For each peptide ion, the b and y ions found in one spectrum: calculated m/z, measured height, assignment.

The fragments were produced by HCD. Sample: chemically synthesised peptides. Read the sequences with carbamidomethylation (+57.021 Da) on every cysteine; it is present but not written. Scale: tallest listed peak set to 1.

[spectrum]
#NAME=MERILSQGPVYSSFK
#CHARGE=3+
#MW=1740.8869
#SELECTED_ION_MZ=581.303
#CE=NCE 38
ProductMz Height    ion
-----------------------------
147.113   0.35      y(1)
209.099   0.02      b(3)^2
261.090   0.06      b(2)
265.641   0.04      b(4)^2
294.181   0.35      y(2)
322.183   0.03      b(5)^2
365.699   0.04      b(6)^2
381.213   0.34      y(3)
414.219   0.16      y(7)^2
417.191   0.46      b(3)
458.239   0.04      b(8)^2
468.245   0.58      y(4)
530.276   0.32      b(4)
631.309   1.00      y(5)
643.360   0.38      b(5)
730.377   0.69      y(6)
730.392   0.69      b(6)
741.409   0.04      y(13)^2
827.430   0.35      y(7)
858.450   0.18      b(7)
884.451   0.30      y(8)
915.472   0.39      b(8)
1099.542  0.02      y(10)

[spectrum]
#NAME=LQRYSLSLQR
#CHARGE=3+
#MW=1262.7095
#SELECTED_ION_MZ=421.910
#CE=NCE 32
ProductMz Height    ion
-----------------------------
175.119   0.24      y(1)
199.629   0.02      b(3)^2
208.634   0.02      y(3)^2
242.150   0.05      b(2)
252.150   0.01      y(4)^2
281.161   0.01      b(4)^2
303.178   0.29      y(2)
308.692   0.01      y(5)^2
324.677   0.03      b(5)^2
381.219   0.03      b(6)^2
398.251   0.09      b(3)
416.262   0.30      y(3)
424.735   0.01      b(7)^2
433.740   0.01      y(7)^2
503.294   1.00      y(4)
511.791   0.23      y(8)^2
561.314   0.05      b(4)
575.820   0.82      y(9)^2
616.378   0.15      y(5)
648.346   0.32      b(5)
703.410   0.07      y(6)
761.430   0.05      b(6)
848.462   0.06      b(7)
866.473   0.06      y(7)

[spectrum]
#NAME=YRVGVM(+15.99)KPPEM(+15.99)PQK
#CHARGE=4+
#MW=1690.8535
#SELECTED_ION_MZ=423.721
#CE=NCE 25
ProductMz Height    ion
-----------------------------
147.113   0.10      y(1)
160.589   0.01      b(2)^2
186.616   0.06      y(3)^2
210.124   0.01      b(3)^2
238.634   0.08      b(4)^2
260.133   0.03      y(4)^2
275.171   0.05      y(2)
288.169   0.06      b(5)^2
316.509   0.02      b(8)^3
320.172   0.19      b(2)
348.860   0.02      b(9)^3
361.686   0.04      b(6)^2
372.224   0.58      y(3)
373.181   0.05      y(6)^2
373.184   0.05      y(9)^3
391.874   0.08      b(10)^3
406.207   0.08      y(10)^3
419.240   0.05      b(3)
421.707   0.23      y(7)^2
425.214   0.02      y(11)^3
425.734   0.02      b(7)^2
440.886   0.06      b(11)^3
458.237   0.04      y(12)^3
474.260   0.10      b(8)^2
476.262   1.00      b(4)
485.755   0.26      y(8)^2
510.271   0.24      y(13)^3
519.260   0.11      y(4)
522.787   0.04      b(9)^2
559.273   0.73      y(9)^2
575.330   0.29      b(5)
587.308   0.55      b(10)^2
608.807   0.05      y(10)^2
637.318   0.08      y(11)^2
648.302   0.02      y(5)
660.826   0.10      b(11)^2
686.852   0.01      y(12)^2
722.365   0.06      b(6)
745.355   0.07      y(6)
842.408   0.49      y(7)
850.460   0.01      b(7)
970.503   0.02      y(8)

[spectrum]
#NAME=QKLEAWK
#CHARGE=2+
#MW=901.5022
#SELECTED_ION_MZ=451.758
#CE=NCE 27
ProductMz Height    ion
-----------------------------
147.113   0.53      y(1)
333.192   0.28      y(2)
370.245   0.03      b(3)
387.729   0.13      y(6)^2
404.229   0.48      y(3)
533.272   0.46      y(4)
570.325   0.03      b(5)
646.356   1.00      y(5)
756.404   0.08      b(6)
774.451   0.09      y(6)

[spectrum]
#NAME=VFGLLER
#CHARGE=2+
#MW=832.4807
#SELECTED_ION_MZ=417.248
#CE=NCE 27
ProductMz Height    ion
-----------------------------
175.119   0.07      y(1)
247.144   0.11      b(2)
265.668   0.01      y(4)^2
304.162   0.08      y(2)
304.166   0.08      b(3)
367.713   0.05      y(6)^2
417.246   0.16      y(3)
417.250   0.16      b(4)
530.330   0.06      y(4)
530.334   0.06      b(5)
587.351   1.00      y(5)
734.420   0.32      y(6)

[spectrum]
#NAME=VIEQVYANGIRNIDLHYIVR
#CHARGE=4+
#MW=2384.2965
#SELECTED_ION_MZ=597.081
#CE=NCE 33
ProductMz Height    ion
-----------------------------
175.119   0.15      y(1)
213.160   0.58      b(2)
274.187   0.03      y(2)
342.202   0.10      b(3)
344.200   0.33      y(5)^2
387.271   0.13      y(3)
400.742   0.47      y(6)^2
458.256   0.02      y(7)^2
470.261   0.08      b(4)
471.277   0.01      y(11)^3
490.284   0.02      y(12)^3
528.299   0.08      y(13)^3
550.335   0.46      y(4)
551.978   0.20      y(14)^3
569.329   0.03      b(5)
606.332   0.60      y(15)^3
639.355   0.30      y(16)^3
649.870   0.05      y(10)^2
682.041   0.05      y(17)^3
687.394   0.15      y(5)
725.055   0.04      y(18)^3
734.923   0.16      y(12)^2
791.944   0.40      y(13)^2
800.478   0.17      y(6)
803.430   0.02      b(7)
827.463   0.67      y(14)^2
908.995   1.00      y(15)^2
915.505   0.08      y(7)
958.529   0.55      y(16)^2
1022.558  0.06      y(17)^2
1087.079  0.02      y(18)^2
1087.578  0.03      b(10)

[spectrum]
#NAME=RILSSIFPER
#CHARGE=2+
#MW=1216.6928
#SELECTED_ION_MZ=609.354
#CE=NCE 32
ProductMz Height    ion
-----------------------------
175.119   1.00      y(1)
401.214   0.13      y(3)
548.283   0.07      y(4)
557.341   0.08      b(5)
661.367   0.04      y(5)
670.425   0.29      b(6)
748.399   0.08      y(6)
817.493   0.68      b(7)
835.431   0.19      y(7)
948.515   0.27      y(8)
1043.588  0.72      b(9)
1061.599  0.43      y(9)

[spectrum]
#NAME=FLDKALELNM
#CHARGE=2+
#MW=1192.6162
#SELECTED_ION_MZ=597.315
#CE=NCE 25
ProductMz Height    ion
-----------------------------
150.058   0.51      y(1)
261.160   0.37      b(2)
264.101   0.78      y(2)
376.187   0.07      b(3)
377.185   0.19      y(3)
465.768   0.11      b(8)^2
504.282   0.08      b(4)
522.790   0.28      b(9)^2
523.781   0.26      y(9)^2
575.319   0.15      b(5)
688.403   0.39      b(6)
817.445   0.84      b(7)
818.444   0.27      y(7)
930.529   1.00      b(8)
933.471   0.55      y(8)
1044.572  0.45      b(9)
1046.555  0.46      y(9)

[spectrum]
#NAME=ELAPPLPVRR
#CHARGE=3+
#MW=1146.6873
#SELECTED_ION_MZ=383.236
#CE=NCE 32
ProductMz Height    ion
-----------------------------
175.119   0.33      y(1)
243.134   0.07      b(2)
264.174   0.19      y(4)^2
320.716   0.08      y(5)^2
369.243   1.00      y(6)^2
417.769   0.85      y(7)^2
453.288   0.36      y(8)^2
527.341   0.33      y(4)
640.425   0.07      y(5)
737.478   0.26      y(6)

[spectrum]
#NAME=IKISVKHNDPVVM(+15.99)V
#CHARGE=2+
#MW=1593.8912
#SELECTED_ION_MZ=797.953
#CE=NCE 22
ProductMz Height    ion
-----------------------------
242.186   0.15      b(2)
265.122   0.41      y(2)
364.190   0.43      y(3)
560.311   0.77      y(5)
616.362   0.22      b(11)^2
665.896   0.78      b(12)^2
669.466   0.15      b(6)
677.363   0.32      y(12)^2
739.413   1.00      b(13)^2
926.440   0.14      y(8)
1035.595  0.79      b(9)
1231.716  0.34      b(11)